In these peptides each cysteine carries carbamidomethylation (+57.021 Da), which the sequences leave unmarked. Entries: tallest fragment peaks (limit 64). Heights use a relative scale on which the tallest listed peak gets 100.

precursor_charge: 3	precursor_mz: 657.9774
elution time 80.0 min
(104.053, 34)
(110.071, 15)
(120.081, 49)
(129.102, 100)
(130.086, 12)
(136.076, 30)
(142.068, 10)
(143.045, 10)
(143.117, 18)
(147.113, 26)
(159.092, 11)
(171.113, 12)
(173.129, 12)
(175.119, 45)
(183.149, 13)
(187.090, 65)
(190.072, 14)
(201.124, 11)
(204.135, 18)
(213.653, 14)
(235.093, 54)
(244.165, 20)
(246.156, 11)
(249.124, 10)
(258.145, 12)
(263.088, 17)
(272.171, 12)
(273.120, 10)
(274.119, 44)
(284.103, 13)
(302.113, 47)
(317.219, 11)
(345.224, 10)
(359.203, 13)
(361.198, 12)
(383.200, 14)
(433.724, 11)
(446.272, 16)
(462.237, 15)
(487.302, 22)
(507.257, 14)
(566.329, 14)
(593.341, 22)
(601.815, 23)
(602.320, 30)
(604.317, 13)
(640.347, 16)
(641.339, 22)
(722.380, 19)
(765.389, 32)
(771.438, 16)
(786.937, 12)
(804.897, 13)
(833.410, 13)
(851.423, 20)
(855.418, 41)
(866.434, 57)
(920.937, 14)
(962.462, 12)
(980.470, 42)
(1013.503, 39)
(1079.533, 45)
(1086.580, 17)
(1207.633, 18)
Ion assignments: [(175.119, "y1"), (246.156, "y2"), (345.224, "y3"), (446.272, "y4"), (593.341, "y5"), (722.380, "y6"), (851.423, "y7"), (980.470, "y8"), (1079.533, "y9"), (1207.633, "y10"), (604.317, "y10++"), (804.897, "y14++"), (855.418, "y15++"), (920.937, "y16++"), (263.088, "b2"), (833.410, "y7-H2O"), (962.462, "y8-H2O"), (235.093, "a2"), (273.120, "internal-TGN"), (104.053, "imm M"), (120.081, "imm F")]
Leading candidate: MMTGNTEKVEEEFTVAR
Conf.: 99%
Modified residues: none
Formula: C82H134N22O30S2
Calculated mass: 1970.9078 Da
Mass error: +1.3 ppm
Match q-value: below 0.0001

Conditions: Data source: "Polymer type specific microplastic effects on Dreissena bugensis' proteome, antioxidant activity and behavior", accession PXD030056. Sample source (organism): Dreissena rostriformis bugensis. Conditions of this sample: material: digestive gland. The peptides come from proteins digested with trypsin. Acquisition was done on Q Exactive HF-X.